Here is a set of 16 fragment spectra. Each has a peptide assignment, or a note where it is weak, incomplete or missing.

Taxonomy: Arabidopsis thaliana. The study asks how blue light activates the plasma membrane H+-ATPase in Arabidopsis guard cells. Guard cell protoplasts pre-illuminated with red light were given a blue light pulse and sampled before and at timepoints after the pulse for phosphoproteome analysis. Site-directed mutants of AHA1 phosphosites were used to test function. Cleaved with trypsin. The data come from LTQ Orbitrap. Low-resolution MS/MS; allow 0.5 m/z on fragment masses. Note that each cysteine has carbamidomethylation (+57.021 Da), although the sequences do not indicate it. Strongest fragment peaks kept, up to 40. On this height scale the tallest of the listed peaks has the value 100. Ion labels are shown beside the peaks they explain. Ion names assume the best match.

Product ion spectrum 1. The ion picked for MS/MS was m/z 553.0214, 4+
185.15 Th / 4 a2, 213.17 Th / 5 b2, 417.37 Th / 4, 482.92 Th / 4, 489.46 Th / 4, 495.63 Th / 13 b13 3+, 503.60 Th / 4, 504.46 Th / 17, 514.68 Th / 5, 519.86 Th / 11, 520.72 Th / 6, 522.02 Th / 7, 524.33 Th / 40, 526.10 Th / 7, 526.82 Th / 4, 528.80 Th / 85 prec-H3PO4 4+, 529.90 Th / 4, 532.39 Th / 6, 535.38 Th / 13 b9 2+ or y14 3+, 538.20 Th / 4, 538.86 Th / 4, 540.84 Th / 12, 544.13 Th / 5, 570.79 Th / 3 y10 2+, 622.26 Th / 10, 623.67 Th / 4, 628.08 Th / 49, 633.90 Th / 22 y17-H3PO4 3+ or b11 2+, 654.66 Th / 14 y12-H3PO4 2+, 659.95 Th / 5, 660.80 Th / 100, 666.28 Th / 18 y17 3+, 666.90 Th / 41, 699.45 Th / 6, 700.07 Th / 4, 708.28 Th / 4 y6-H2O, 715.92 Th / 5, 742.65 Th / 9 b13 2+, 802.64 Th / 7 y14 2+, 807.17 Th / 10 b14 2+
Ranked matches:
- LVQHQPTQHPTSEELS(ph)IGK - 90%
- LVQHQPTQHPTS(ph)EELSIGK - 5%

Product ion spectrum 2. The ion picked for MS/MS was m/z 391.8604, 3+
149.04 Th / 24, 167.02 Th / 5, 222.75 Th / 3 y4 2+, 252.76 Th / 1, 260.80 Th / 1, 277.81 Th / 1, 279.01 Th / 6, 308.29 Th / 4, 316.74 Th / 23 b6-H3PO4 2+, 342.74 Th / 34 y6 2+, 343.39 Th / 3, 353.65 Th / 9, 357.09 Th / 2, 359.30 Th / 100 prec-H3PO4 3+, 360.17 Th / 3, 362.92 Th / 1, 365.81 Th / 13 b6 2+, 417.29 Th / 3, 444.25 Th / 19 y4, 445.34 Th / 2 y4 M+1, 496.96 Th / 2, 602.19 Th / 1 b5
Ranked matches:
- T(ph)LHGLQPAEK - 90%

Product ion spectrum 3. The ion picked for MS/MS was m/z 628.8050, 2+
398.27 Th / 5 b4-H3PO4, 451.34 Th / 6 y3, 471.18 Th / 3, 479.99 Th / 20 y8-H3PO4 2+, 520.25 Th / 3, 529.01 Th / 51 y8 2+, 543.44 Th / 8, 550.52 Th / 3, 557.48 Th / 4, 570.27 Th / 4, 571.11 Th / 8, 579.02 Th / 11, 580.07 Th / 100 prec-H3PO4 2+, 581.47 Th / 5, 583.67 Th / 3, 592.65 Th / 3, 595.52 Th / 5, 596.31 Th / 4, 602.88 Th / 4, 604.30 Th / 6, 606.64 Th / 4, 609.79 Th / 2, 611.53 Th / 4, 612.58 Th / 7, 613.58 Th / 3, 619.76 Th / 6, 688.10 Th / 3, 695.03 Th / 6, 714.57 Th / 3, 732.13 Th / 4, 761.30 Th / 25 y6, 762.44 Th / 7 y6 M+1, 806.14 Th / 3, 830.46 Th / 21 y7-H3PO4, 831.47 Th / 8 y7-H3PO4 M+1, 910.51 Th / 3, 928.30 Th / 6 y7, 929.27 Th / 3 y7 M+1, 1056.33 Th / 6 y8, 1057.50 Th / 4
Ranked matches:
- TVKS(ph)PNVFER - 99%

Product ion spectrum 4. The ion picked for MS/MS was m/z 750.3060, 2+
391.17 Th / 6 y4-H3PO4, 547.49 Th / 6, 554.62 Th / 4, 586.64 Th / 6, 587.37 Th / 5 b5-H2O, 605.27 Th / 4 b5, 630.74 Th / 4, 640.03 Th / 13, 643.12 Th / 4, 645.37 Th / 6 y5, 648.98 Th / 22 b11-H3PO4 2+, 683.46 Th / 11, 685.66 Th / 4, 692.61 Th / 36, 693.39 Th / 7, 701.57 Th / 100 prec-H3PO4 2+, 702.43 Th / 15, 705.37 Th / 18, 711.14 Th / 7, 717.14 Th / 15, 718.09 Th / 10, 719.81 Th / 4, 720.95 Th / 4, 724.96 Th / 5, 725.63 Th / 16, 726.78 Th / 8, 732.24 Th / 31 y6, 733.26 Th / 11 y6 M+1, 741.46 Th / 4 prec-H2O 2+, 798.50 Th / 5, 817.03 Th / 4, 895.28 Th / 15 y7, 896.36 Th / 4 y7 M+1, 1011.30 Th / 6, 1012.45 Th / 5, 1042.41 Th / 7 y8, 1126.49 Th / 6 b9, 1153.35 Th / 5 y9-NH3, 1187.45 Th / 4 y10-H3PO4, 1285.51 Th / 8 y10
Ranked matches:
- TLDQFYSRDS(ph)TS - 60%
- TLDQFYSRDST(ph)S - 25%
- TLDQFYSRDSTS(ph) - 10%

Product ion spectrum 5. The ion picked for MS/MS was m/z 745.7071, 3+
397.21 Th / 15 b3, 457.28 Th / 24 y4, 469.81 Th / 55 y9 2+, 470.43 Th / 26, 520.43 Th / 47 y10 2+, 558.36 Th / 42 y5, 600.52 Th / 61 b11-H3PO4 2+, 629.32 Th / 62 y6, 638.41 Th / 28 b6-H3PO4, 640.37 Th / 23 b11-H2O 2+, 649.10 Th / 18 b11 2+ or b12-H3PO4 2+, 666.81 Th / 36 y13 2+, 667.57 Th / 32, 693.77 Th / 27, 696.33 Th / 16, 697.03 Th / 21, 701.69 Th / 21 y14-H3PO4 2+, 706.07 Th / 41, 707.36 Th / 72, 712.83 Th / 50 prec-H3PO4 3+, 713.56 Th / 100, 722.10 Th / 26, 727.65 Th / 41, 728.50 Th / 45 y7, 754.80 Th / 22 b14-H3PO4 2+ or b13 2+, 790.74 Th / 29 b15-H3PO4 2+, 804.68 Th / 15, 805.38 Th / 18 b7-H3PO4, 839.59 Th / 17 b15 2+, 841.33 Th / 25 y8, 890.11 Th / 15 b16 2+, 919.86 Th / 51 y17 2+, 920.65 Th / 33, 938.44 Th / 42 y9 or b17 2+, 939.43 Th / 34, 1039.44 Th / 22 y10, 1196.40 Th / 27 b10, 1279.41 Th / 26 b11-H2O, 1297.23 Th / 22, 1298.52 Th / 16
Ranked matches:
- SKT(ph)PELS(ph)PPVTPLVATPVNK - 70%
- S(ph)KTPELS(ph)PPVTPLVATPVNK - 25%

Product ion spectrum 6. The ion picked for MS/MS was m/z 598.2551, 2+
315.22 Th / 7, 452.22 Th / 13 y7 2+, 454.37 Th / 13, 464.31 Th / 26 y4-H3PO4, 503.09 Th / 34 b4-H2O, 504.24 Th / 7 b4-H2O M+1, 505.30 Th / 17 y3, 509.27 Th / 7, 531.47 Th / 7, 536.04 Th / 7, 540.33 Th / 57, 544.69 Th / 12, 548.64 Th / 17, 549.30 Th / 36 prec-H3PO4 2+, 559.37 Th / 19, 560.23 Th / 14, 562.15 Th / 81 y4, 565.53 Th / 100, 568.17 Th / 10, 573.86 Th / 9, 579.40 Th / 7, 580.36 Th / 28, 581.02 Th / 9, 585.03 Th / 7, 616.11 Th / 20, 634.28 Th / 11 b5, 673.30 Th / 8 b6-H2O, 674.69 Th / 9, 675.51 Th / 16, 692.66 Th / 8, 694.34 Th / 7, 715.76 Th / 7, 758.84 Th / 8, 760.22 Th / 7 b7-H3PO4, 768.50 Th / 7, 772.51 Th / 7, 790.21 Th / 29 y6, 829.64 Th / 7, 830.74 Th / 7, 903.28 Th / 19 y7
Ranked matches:
- EYIDLGS(ph)YR - 70%
- EYIDLGSY(ph)R - 25%

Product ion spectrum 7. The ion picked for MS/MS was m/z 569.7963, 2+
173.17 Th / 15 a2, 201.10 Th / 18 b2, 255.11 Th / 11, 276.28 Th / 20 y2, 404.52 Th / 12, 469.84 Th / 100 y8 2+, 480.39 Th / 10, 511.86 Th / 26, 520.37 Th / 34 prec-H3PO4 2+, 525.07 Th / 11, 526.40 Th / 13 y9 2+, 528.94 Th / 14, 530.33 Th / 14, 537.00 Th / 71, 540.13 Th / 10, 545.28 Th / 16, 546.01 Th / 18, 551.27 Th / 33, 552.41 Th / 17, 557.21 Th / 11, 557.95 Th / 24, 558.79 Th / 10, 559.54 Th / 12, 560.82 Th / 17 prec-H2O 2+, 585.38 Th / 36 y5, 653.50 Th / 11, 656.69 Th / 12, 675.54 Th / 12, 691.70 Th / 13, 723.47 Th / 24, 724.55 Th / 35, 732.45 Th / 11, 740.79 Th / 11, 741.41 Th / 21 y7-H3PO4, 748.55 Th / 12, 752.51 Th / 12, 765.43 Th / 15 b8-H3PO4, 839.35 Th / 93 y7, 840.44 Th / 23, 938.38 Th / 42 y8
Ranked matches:
- SLVSS(ph)PLVTR - 95%

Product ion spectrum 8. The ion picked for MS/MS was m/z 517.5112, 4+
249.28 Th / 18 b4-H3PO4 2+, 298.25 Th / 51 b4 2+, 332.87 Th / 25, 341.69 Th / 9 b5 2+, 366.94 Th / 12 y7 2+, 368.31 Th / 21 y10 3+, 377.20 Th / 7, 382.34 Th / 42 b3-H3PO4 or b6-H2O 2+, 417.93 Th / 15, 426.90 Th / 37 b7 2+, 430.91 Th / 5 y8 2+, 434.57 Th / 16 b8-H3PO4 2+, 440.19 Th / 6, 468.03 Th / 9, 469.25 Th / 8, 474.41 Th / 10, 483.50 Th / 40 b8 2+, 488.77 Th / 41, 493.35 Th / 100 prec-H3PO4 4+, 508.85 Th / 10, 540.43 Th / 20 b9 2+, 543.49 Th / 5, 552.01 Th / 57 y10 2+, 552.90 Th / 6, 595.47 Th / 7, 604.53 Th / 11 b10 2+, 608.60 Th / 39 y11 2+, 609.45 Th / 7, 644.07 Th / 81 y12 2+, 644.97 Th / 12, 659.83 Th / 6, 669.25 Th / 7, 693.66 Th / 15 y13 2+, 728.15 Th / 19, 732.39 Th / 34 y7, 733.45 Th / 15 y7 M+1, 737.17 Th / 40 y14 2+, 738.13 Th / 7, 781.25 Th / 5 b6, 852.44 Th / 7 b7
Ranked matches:
- RRS(ph)DSVAINQKPNAGFAR - 85%
- RRSDS(ph)VAINQKPNAGFAR - 10%

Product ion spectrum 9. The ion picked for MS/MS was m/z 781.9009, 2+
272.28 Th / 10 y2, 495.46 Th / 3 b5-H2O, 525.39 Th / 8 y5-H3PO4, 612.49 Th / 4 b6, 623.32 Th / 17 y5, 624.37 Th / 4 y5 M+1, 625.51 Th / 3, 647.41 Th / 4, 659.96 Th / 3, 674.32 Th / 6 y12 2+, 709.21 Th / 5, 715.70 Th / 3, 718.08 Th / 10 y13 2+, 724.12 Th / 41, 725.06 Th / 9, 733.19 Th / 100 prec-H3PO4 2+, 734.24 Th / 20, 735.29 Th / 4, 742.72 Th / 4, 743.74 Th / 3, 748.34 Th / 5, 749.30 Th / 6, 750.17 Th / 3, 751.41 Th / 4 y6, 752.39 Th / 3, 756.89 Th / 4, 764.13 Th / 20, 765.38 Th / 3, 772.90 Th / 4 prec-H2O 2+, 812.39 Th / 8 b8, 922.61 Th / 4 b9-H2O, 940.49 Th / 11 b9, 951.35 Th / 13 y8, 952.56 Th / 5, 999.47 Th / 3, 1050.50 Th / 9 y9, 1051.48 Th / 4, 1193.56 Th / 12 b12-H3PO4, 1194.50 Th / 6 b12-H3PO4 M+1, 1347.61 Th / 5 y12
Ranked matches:
- KSPTVVTVQPSS(ph)PR - 85%
- KSPTVVTVQPS(ph)SPR - 10%

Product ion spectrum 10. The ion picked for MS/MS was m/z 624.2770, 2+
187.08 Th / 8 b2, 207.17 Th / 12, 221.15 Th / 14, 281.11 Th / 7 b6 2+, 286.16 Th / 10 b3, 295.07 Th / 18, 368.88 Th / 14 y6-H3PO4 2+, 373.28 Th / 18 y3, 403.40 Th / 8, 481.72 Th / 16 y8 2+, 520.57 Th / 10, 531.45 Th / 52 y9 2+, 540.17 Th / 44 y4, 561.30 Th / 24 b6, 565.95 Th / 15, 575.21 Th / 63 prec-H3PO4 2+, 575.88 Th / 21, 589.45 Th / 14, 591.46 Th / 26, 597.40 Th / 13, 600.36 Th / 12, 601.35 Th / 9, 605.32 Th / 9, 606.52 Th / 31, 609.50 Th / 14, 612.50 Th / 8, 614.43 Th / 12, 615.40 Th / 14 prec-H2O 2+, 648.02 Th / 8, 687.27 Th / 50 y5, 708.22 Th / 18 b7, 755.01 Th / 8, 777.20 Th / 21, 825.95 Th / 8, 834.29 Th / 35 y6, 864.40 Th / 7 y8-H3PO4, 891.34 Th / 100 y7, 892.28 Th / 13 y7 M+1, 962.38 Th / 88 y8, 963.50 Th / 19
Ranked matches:
- DAVAGFFS(ph)PTR - 98%

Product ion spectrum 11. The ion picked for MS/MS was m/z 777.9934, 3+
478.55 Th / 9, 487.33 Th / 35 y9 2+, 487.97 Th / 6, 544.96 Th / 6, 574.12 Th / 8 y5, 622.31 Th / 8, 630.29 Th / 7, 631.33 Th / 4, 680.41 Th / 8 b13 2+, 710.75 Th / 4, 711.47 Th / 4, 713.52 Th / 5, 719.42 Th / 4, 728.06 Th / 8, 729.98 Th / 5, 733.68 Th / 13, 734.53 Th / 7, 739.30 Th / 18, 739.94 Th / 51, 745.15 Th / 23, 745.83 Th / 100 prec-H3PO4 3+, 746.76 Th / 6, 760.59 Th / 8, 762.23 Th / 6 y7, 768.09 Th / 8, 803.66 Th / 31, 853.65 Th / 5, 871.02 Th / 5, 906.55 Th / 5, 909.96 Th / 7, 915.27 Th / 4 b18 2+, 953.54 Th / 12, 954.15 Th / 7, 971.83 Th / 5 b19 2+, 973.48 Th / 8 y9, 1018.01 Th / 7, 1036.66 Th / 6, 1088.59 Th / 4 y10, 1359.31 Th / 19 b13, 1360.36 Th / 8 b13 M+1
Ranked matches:
- LIS(ph)CSGGDDTSADPNSTALENK - 25%
- LISCS(ph)GGDDTSADPNSTALENK - 25%
- LISCSGGDDTS(ph)ADPNSTALENK - 5%

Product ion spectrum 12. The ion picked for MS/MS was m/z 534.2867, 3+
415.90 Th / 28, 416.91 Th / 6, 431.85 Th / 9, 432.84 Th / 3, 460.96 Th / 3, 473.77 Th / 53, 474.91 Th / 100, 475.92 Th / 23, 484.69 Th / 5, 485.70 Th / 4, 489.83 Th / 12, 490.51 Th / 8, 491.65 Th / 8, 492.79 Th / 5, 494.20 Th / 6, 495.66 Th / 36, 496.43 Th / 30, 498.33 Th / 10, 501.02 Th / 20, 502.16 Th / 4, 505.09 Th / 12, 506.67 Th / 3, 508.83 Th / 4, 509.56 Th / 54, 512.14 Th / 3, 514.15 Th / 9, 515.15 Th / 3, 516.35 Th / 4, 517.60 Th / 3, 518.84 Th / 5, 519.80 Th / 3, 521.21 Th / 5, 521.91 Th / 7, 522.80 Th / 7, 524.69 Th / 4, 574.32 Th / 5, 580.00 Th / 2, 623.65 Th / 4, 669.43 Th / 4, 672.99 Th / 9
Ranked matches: none found

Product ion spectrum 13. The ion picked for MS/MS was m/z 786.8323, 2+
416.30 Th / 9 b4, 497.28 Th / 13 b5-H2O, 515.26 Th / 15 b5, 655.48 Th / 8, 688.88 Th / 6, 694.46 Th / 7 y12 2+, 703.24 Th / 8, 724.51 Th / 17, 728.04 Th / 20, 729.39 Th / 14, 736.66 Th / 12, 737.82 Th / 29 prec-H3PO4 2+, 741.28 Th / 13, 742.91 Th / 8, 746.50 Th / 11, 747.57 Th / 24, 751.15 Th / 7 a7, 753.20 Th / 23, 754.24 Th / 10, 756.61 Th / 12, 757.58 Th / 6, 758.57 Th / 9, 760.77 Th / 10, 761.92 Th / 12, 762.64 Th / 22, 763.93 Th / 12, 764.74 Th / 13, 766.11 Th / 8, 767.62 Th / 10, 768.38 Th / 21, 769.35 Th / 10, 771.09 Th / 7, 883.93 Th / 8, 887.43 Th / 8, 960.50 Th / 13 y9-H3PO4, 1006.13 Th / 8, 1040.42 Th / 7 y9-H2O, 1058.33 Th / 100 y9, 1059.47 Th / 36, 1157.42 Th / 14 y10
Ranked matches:
- NATEVPS(ph)PDYSQGK - 75%
- NATEVPSPDYS(ph)QGK - 15%

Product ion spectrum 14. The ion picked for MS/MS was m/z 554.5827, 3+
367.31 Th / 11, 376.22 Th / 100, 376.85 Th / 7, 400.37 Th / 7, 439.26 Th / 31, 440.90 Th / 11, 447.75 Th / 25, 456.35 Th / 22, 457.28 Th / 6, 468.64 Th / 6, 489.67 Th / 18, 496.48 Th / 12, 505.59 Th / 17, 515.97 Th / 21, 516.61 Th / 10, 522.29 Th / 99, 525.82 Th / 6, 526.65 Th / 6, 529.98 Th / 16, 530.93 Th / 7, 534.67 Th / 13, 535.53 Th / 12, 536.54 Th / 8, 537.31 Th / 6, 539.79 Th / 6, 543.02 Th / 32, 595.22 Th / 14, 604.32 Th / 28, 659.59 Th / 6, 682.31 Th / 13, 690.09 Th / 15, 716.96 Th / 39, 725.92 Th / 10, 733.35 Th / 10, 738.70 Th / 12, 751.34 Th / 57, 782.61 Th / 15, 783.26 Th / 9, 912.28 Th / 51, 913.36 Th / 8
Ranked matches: none found

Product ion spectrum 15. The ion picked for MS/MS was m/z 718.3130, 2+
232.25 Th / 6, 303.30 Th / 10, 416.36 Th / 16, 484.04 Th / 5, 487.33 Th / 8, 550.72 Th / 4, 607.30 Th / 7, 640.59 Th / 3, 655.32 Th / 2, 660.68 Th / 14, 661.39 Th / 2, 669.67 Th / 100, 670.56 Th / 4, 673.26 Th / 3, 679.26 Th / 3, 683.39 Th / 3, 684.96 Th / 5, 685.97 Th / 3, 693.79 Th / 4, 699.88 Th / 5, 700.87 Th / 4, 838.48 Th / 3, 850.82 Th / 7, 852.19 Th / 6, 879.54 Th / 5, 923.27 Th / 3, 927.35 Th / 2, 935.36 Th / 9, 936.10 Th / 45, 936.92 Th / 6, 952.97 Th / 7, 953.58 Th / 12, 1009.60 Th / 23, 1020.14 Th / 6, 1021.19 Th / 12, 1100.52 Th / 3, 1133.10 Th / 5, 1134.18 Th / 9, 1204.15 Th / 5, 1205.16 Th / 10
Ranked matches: no peptide assigned

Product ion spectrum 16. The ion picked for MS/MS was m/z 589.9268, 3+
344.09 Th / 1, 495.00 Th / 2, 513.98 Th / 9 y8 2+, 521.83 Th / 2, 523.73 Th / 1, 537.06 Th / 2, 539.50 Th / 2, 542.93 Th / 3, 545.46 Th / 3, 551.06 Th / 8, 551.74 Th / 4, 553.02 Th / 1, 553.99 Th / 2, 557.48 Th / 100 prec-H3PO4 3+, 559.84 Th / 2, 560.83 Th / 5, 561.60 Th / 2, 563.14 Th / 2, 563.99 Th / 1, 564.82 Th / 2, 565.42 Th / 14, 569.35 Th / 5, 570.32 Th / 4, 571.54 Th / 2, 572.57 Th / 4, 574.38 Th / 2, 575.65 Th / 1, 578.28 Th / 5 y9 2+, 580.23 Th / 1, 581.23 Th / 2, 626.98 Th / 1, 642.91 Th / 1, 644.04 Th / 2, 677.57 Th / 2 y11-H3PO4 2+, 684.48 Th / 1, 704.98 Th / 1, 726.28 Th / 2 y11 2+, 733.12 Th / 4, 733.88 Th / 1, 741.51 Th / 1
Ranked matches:
- TSQS(ph)EEPSRPREER - 60%
- TS(ph)QSEEPSRPREER - 10%